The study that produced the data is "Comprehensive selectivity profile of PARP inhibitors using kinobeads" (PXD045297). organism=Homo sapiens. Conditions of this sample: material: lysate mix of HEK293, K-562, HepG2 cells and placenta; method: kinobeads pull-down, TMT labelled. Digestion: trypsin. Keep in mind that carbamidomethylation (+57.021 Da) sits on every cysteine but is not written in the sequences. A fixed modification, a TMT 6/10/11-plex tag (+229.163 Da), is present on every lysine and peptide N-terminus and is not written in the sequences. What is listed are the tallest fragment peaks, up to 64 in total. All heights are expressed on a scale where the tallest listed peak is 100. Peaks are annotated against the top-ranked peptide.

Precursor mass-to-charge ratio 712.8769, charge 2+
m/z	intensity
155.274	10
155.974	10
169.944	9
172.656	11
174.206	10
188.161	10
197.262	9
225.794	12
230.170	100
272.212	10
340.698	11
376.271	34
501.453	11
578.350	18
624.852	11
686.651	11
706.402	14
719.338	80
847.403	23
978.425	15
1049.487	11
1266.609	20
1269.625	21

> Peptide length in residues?
9 residues long.

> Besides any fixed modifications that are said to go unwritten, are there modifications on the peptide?
No modifications to list.

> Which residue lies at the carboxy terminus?
K, that is, lysine.

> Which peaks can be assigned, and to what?
376.271	y1 +K
578.350	y3 +MA
706.402	y4 +Q
719.338	b5
847.403	b6 +Q
978.425	b7 +M
1049.487	b8 +A
230.170	intact tag

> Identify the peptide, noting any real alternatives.
GSTEDQMAK
Confidence in the match: 0.95